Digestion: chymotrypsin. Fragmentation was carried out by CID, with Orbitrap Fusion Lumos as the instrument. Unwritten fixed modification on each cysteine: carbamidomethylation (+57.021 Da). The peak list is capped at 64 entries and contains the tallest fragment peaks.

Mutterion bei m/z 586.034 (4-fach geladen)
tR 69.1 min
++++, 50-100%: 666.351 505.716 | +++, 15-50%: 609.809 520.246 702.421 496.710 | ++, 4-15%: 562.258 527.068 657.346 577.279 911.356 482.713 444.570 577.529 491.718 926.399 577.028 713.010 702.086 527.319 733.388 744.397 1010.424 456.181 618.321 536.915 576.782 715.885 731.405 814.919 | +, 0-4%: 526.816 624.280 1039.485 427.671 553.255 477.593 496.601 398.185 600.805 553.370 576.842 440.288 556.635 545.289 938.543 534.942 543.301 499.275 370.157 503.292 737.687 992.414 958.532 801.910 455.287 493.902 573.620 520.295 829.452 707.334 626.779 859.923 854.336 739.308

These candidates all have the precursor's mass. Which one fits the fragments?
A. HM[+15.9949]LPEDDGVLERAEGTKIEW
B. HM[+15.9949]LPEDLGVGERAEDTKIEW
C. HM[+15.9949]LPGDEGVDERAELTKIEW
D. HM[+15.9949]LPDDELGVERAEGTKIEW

A, that is, HM[+15.9949]LPEDDGVLERAEGTKIEW. Matched b and y fragment ions: 26 for A, 7 for B, 2 for C and 13 for D.

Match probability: 0.99
Interpreted peaks:
666.351  y11++
505.716  b9++
609.809  y10++
496.710  b9-H2O++
562.258  b10++
657.346  y11-H2O++
911.356  b8
444.570  y11+++
713.010  b19+++
733.388  y6
744.397  y13++
1010.424  b9
456.181  b8++
536.915  b14+++
715.885  y12++
624.280  b5
427.671  b7++
553.255  b10-H2O++
477.593  y12+++
496.601  y13+++
398.185  b3
600.805  y10-H2O++
545.289  y9++
534.942  y14+++
370.157  b6++
992.414  b9-H2O
801.910  y14++
493.902  b13+++
626.779  b11++
854.336  b7
739.308  b6